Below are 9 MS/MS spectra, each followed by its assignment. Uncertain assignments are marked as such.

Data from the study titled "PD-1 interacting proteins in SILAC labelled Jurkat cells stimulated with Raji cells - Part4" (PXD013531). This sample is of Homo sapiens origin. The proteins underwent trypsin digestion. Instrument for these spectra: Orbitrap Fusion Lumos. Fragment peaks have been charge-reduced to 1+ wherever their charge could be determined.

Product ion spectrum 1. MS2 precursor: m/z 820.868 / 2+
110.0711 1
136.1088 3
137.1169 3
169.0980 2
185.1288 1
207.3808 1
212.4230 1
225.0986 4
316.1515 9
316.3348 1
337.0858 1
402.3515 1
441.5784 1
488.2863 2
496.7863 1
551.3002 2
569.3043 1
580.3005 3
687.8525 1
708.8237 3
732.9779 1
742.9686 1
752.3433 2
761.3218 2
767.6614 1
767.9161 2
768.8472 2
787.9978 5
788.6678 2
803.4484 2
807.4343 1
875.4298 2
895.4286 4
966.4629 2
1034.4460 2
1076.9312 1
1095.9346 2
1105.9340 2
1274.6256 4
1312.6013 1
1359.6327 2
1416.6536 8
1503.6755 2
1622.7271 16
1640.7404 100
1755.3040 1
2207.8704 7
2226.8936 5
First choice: HSGPNSADSANDGFVR(+10) (confidence 85%)
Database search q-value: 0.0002
Ions assigned: 110.07 immonium H, 185.13 y1, 225.10 b2, 488.29 y4, 708.82 y14++, 752.34 y15++, 875.43 y8, 1359.63 y13, 1416.65 y14, 1503.68 y15, 1640.74 precursor

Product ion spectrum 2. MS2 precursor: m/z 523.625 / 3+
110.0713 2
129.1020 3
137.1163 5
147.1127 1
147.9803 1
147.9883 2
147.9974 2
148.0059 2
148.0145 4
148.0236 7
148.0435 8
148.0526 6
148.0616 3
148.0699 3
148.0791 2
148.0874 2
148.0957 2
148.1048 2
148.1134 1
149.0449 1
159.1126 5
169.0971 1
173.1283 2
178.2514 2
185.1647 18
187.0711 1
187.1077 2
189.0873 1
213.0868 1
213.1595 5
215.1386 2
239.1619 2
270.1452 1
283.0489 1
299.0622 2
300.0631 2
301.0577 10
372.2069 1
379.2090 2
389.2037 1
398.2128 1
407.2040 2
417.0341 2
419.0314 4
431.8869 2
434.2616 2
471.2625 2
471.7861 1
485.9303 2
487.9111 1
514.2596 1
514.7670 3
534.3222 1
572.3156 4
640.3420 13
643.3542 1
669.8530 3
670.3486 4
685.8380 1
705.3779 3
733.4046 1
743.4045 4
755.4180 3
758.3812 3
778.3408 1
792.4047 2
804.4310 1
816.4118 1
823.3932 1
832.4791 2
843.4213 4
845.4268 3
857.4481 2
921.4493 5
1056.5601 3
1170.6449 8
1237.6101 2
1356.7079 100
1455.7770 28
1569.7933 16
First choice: LVGEIK(+8)EEEK(+8)NEK(+8) (confidence 99%)
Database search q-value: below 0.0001
Ions assigned: 137.12 y1-H2O, 185.16 a2, 187.07 GE internal, 213.16 b2, 398.21 y3, 485.93 y12+++, 534.32 y4, 643.35 b11++, 669.85 y11-H2O++, 670.35 y11-NH3++, 792.40 y6, 921.45 y7, 1170.64 y9, 1356.71 y11, 1455.78 y12

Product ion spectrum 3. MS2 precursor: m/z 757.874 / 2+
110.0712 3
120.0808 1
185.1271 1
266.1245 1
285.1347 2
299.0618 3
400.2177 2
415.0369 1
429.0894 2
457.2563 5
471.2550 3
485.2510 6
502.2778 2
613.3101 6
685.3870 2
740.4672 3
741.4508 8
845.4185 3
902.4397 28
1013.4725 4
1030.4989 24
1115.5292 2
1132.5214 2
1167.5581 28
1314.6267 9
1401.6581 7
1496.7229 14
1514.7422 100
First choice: LSFHQGC(cam)TIASQR(+10) (confidence 99%)
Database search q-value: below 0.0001
Ions assigned: 110.07 immonium H, 120.08 immonium F, 185.13 y1, 266.12 HQ internal, 285.13 FH internal, 400.22 y3, 457.26 a4, 471.26 y4, 485.25 b4, 613.31 b5, 685.39 y6, 845.42 y7, 902.44 y8, 1013.47 y9-NH3, 1030.50 y9, 1115.53 b10, 1167.56 y10, 1314.63 y11, 1401.66 y12, 1514.74 precursor

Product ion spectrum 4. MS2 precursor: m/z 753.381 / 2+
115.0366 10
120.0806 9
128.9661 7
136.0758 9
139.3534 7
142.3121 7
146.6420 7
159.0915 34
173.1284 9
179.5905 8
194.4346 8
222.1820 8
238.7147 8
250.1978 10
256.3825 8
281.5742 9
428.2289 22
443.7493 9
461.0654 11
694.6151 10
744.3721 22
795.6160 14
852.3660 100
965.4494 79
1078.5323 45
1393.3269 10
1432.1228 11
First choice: GALWILGEYC(cam)STK(+8) (confidence 85%)
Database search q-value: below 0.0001
Ions assigned: 136.08 immonium Y, 159.09 immonium W, 428.23 b4, 744.37 precursor-H2O++, 852.37 y7, 965.45 y8, 1078.53 y9

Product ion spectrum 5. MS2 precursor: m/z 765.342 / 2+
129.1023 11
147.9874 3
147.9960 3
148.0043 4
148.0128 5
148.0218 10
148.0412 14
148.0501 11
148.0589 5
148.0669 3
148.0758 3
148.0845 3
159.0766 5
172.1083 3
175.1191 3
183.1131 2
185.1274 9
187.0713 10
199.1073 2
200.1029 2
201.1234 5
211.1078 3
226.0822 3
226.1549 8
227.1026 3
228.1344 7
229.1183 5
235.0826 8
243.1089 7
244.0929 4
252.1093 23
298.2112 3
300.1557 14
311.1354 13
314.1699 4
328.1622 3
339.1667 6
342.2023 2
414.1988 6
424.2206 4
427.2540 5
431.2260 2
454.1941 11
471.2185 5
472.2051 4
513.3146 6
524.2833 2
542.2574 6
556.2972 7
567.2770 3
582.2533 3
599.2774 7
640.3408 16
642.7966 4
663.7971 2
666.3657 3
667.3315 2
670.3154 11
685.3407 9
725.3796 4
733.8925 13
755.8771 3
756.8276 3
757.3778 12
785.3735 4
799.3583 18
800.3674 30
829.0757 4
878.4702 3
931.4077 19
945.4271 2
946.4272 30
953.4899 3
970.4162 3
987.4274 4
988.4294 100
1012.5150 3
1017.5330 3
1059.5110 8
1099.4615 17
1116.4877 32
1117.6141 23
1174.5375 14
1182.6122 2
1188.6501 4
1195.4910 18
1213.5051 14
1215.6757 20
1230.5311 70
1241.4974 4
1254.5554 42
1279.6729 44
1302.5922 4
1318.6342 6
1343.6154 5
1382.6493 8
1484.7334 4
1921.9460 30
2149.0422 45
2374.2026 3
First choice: DAINQGMDEELER(+10) (confidence 99%)
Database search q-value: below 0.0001
Ions assigned: 159.08 a2, 185.13 y1, 187.07 b2, 300.16 b3, 314.17 y2, 414.20 b4, 427.25 y3, 542.26 b5, 556.30 y4, 582.25 b6-NH3, 599.28 b6, 663.80 y11-NH3++, 667.33 y5-H2O, 685.34 y5, 756.83 precursor-NH3++, 800.37 y6, 931.41 y7, 970.42 y8-H2O, 988.43 y8, 1099.46 y9-NH3, 1116.49 y9, 1213.51 y10-NH3, 1230.53 y10, 1343.62 y11

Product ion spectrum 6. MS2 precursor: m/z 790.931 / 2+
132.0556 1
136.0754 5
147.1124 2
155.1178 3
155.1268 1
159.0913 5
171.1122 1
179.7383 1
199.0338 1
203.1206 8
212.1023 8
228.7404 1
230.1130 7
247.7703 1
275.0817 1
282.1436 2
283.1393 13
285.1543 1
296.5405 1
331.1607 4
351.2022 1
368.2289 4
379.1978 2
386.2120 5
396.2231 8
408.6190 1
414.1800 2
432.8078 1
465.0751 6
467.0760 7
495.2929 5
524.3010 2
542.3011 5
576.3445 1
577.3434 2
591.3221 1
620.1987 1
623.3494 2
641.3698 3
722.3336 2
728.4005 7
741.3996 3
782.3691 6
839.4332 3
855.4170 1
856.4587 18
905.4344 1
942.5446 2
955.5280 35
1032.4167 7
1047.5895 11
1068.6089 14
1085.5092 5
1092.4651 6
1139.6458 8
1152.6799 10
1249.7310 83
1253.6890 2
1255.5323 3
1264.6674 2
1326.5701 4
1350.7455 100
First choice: VMPNAIVQSVGVSSGK(+8) (confidence 99%)
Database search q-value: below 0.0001
Ions assigned: 155.13 y1, 203.12 a2, 212.10 PN internal, 283.14 PNA internal, 331.16 GVSS internal, 386.21 y4, 396.22 PNAI internal, 414.18 MPNA internal, 495.29 PNAIV internal, 542.30 y6, 623.35 PNAIVQ internal, 641.37 y7, 728.40 y8, 741.40 y15++, 839.43 y9-NH3, 856.46 y9, 955.53 y10, 1068.61 y11, 1139.65 y12, 1253.69 y13, 1264.67 b13-H2O, 1350.75 y14

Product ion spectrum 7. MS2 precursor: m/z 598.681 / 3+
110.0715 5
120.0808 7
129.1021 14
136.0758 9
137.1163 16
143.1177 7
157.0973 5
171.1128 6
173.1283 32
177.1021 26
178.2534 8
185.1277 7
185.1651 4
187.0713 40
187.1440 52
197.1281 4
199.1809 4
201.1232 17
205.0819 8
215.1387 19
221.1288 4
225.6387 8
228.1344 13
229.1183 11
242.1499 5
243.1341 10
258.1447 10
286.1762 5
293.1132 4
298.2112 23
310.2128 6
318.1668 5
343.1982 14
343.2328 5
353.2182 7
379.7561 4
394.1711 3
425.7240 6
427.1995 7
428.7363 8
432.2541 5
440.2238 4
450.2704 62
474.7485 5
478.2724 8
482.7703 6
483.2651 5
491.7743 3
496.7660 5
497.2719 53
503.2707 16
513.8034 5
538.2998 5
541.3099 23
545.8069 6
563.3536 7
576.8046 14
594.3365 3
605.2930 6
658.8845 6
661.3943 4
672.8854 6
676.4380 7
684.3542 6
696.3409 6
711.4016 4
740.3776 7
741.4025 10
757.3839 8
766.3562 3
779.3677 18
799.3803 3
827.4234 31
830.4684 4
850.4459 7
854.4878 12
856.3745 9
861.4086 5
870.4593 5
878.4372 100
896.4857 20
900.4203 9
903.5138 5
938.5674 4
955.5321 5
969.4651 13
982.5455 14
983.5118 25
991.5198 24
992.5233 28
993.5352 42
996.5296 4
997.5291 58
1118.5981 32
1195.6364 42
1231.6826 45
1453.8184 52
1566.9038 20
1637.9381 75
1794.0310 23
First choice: GVALHR(+10)PDVYLLPPAR(+10) (confidence 99%)
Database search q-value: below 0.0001
Ions assigned: 110.07 immonium H, 129.10 a2, 136.08 immonium Y, 157.10 b2, 185.13 y1, 225.64 y4++, 228.13 b3, 353.22 y3, 428.74 b8++, 450.27 y4, 478.27 b5, 563.35 y5, 658.88 y11++, 672.89 b12++, 676.44 y6, 938.57 y8, 955.53 b9, 1118.60 b10, 1231.68 b11, 1453.82 y12, 1566.90 y13, 1637.94 y14, 1794.03 precursor

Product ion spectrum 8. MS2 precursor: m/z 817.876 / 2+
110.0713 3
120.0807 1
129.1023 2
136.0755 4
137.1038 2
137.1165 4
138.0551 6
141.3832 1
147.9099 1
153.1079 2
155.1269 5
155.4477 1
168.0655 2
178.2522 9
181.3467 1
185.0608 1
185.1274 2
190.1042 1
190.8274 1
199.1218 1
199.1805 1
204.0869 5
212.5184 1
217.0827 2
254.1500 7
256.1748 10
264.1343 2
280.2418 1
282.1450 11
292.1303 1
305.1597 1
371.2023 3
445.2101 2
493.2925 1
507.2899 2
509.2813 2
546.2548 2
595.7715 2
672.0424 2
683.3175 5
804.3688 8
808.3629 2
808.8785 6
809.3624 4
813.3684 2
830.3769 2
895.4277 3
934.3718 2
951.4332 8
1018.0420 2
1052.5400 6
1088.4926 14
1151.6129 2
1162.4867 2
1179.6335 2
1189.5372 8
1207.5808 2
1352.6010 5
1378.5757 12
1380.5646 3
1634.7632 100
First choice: no confident match

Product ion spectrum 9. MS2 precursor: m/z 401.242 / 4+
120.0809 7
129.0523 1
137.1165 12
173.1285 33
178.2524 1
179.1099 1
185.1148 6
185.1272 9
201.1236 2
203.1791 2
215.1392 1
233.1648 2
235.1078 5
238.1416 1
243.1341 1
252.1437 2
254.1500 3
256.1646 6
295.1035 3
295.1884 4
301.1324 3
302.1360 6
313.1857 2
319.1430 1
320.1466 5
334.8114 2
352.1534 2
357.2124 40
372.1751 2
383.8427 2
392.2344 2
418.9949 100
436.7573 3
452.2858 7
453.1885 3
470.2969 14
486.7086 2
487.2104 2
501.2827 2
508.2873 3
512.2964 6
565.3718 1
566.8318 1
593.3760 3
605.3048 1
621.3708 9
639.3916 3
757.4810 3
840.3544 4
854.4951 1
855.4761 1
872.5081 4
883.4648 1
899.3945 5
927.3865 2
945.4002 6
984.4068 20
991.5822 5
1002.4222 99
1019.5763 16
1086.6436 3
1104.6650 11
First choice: K(+8)IEEIK(+8)DFLLTAR(+10) (confidence 99%)
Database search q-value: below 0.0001
Ions assigned: 120.08 immonium F, 179.11 y3++, 185.13 y1, 256.16 y2, 357.21 y3, 372.18 IEE internal, 436.76 b7++, 452.29 y4-H2O, 470.30 y4, 501.28 b8-H2O++, 508.29 b4, 512.30 IK(+8)DF internal, 565.37 y5-H2O, 566.83 b9++, 593.38 a5, 621.37 b5, 757.48 b6, 854.50 b7-H2O, 855.48 b7-NH3, 872.51 b7, 991.58 a8, 1019.58 b8